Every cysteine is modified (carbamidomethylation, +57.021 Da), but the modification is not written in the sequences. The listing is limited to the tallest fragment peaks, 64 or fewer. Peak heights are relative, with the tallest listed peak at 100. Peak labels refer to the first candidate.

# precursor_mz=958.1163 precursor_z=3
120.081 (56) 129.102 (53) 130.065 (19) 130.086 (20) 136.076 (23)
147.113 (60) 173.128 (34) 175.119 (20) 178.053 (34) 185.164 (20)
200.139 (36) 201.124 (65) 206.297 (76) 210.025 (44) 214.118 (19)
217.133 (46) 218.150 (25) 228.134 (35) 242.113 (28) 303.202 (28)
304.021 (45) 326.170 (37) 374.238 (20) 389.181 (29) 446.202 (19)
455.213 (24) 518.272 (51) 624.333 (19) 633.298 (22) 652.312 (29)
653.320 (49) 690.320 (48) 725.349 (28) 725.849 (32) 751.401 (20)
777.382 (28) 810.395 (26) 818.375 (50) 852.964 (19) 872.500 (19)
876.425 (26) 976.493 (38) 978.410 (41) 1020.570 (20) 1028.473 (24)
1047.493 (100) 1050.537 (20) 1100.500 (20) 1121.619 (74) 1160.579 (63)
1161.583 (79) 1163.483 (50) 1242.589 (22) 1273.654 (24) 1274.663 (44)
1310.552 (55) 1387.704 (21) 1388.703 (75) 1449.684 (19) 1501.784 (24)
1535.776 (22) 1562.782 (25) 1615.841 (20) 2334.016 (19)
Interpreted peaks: imm(F) = 120.081; y1-H2O = 129.102; y1-NH3 = 130.086; y1 = 147.113; y2-H2O = 200.139; y2-NH3 = 201.124; a3 = 214.118; y2 = 218.150; b3 = 242.113; b4 = 389.181; b5 = 446.202; y4 = 518.272; y5 = 633.298; y6 = 690.320; b13++ = 725.349; b13++ M+1 = 725.849; y8 = 818.375; b9 = 976.493; y9 = 978.410; b19-H2O++ = 1047.493; y19++ = 1100.500; y11 = 1163.483; y22++ = 1242.589; y12 = 1310.552; b13 = 1449.684; b14 = 1562.782
Peptide call: SGPFGQVFRPDNFIFGQCGAGN(deam)NWAK
Assignment confidence: strong
Other possibilities: n/a
Molecular formula: C130H182N36O37S | Theoretical neutral mass: 2871.3187 Da | Matched intensity: 44% | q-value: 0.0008 | Neutral mass: 2871.327 Da | Order taken from the database: S1-P3, Q6-V7, F8-R9, P10-F13, G16-Q17, G19-A20, N23-W24

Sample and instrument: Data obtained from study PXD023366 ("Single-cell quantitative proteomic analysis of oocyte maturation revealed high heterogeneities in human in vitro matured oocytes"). The sample originates from Homo sapiens. Sample conditions: material: oocyte (single cell); time: metaphase II; treatment: in vitro maturation. The digest was prepared with trypsin. The measurements used Q Exactive HF as the mass spectrometer and HCD for fragmentation.